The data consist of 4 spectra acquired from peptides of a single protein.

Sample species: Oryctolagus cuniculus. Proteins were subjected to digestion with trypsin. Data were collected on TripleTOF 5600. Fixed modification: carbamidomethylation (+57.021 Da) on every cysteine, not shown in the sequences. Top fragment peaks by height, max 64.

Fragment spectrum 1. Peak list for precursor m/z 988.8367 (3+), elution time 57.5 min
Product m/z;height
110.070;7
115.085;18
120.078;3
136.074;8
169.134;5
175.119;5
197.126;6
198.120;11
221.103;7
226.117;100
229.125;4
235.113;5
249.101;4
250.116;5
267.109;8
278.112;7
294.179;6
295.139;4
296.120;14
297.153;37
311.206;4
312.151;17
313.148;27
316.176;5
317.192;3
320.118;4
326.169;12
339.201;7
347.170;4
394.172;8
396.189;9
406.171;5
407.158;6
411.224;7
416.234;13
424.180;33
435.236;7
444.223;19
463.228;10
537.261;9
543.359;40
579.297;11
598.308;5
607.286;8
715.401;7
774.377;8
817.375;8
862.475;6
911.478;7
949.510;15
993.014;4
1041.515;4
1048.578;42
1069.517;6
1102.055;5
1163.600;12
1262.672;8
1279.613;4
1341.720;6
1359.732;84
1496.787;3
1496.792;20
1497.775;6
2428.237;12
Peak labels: 110.070 (immonium H) | 120.078 (immonium F) | 136.074 (immonium Y) | 169.134 (PV-CO internal) | 175.119 (y(1)) | 197.126 (PV internal) | 226.117 (PQ internal) | 229.125 (y(2)-NH3) | 267.109 (EH internal) | 278.112 (b(3)-H2O) | 295.139 (SPQ-H2O internal) | 296.120 (b(3)) | 297.153 (PQA internal) | 313.148 (SPQ internal) | 317.192 (y(3)) | 326.169 (PVE internal) | 339.201 (PQL internal) | 347.170 (QAF internal) | 396.189 (a(4)) | 406.171 (b(4)-H2O) | 407.158 (b(4)-NH3) | 411.224 (PVDV internal) | 424.180 (b(4)) | 444.223 (PQAF internal) | 463.228 (PVEH internal) | 537.261 (b(5)) | 543.359 (y(5)) | 607.286 (PQAFY internal) | 715.401 (y(7)) | 862.475 (y(8)) | 911.478 (y(17)^2+) | 949.510 (y(9)) | 993.014 (y(18)^2+) | 1048.578 (y(10)) | 1102.055 (y(20)^2+) | 1163.600 (y(11)) | 1262.672 (y(12)) | 1341.720 (y(13)-H2O) | 1359.732 (y(13)) | 1496.787 (y(14)) | 2428.237 (y(22))
Top candidate: [Gln->pyro-Glu]-QSPQLPQAFYPVEHPVDVSFGDILAAR, probability 99%

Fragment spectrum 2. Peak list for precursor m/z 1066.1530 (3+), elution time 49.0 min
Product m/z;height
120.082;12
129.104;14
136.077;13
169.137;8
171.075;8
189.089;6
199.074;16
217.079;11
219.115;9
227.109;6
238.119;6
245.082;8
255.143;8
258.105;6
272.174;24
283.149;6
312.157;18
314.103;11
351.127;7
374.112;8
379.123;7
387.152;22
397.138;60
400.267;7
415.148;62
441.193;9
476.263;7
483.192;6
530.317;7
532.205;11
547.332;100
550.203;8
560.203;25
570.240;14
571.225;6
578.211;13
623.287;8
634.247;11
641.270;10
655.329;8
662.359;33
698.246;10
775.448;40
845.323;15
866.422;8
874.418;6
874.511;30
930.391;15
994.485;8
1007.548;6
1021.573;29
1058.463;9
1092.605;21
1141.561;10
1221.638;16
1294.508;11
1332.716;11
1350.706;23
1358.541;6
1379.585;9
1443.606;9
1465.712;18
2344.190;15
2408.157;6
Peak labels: 120.082 (immonium F) | 136.077 (immonium Y) | 171.075 (a(2)) | 199.074 (b(2)) | 219.115 (AF internal) | 255.143 (y(2)-NH3) | 272.174 (y(2)) | 312.157 (PVD internal) | 314.103 (b(3)) | 387.152 (a(4)) | 397.138 (b(4)-H2O) | 400.267 (y(3)) | 415.148 (b(4)) | 530.317 (y(4)-NH3) | 547.332 (y(4)) | 560.203 (b(5)-H2O) | 570.240 (PVDEE internal) | 578.211 (b(5)) | 662.359 (y(5)) | 775.448 (y(6)) | 874.511 (y(7)) | 1021.573 (y(8)) | 1092.605 (y(9)) | 1332.716 (y(11)-H2O) | 1350.706 (y(11)) | 1465.712 (y(12))
Top candidate: [Gln->pyro-Glu]-QSDTYFCM[Oxidation]SM[Oxidation]RLPVDEEAFVIDFKPR, probability 99%

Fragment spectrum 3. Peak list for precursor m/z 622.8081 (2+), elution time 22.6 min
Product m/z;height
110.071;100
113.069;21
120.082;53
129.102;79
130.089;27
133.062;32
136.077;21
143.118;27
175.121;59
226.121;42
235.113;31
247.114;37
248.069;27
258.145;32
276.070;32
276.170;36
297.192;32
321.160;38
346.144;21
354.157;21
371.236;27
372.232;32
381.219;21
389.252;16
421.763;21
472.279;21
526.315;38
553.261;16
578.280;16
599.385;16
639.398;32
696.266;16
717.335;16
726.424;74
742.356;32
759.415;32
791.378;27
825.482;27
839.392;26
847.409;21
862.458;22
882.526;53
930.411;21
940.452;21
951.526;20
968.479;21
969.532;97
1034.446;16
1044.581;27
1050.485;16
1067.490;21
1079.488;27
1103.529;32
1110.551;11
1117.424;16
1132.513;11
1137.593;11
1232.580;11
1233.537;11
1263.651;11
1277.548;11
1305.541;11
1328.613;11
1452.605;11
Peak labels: 110.071 (immonium H) | 175.121 (y(1)) | 248.069 (a(2)) | 276.070 (b(2)) | 276.170 (y(2)) | 371.236 (y(3)-H2O) | 372.232 (y(3)-NH3) | 389.252 (y(3)) | 526.315 (y(4)) | 639.398 (y(5)) | 726.424 (y(6)) | 825.482 (y(7)) | 882.526 (y(8)) | 951.526 (y(9)-H2O) | 969.532 (y(9))
Top candidate: DCSGVSIHLTR, probability 99%

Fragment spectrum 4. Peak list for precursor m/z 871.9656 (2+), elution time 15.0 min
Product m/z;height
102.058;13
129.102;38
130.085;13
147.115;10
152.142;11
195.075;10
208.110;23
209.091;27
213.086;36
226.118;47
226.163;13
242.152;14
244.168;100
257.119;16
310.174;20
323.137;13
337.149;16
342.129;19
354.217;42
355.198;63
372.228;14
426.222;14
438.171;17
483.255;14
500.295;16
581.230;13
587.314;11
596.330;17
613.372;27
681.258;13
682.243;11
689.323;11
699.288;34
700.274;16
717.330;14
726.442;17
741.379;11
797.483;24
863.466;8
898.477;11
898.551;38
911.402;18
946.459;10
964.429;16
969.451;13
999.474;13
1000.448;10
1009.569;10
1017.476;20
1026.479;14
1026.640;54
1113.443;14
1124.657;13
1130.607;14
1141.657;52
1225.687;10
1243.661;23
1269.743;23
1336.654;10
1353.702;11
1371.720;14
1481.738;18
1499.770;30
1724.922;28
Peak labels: 129.102 (y(1)-H2O) | 130.085 (y(1)-NH3) | 147.115 (y(1)) | 213.086 (b(2)-H2O) | 226.118 (QP internal) | 242.152 (LQ internal) | 244.168 (y(2)) | 342.129 (b(3)-H2O) | 354.217 (y(3)-H2O) | 355.198 (y(3)-NH3) | 372.228 (y(3)) | 483.255 (y(4)-NH3) | 500.295 (y(4)) | 596.330 (y(5)-NH3) | 613.372 (y(5)) | 699.288 (b(6)-H2O) | 700.274 (b(6)-NH3) | 726.442 (y(6)) | 741.379 (b(13)-H2O^2+) | 797.483 (y(7)) | 863.466 (p-NH3^2+) | 898.551 (y(8)) | 946.459 (b(8)) | 999.474 (b(9)-H2O) | 1000.448 (b(9)-NH3) | 1017.476 (b(9)) | 1026.640 (y(9)) | 1124.657 (y(10)-NH3) | 1141.657 (y(10)) | 1243.661 (b(11)) | 1269.743 (y(11)) | 1353.702 (b(12)-H2O) | 1371.720 (b(12)) | 1481.738 (b(13)-H2O) | 1499.770 (b(13))
Top candidate: ETENKDKTALLQQPK, probability 99%

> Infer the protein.
Peptidylglycine alpha-amidating monooxygenase (PAM, G1SFR5).

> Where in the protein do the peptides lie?
QSDTYFCMSMRLPVDEEAFVIDFKPR (71-96), DCSGVSIHLTR (181-191), QSPQLPQAFYPVEHPVDVSFGDILAAR (262-288), ETENKDKTALLQQPK (365-379).

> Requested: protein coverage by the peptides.
8% (79 of 975 residues).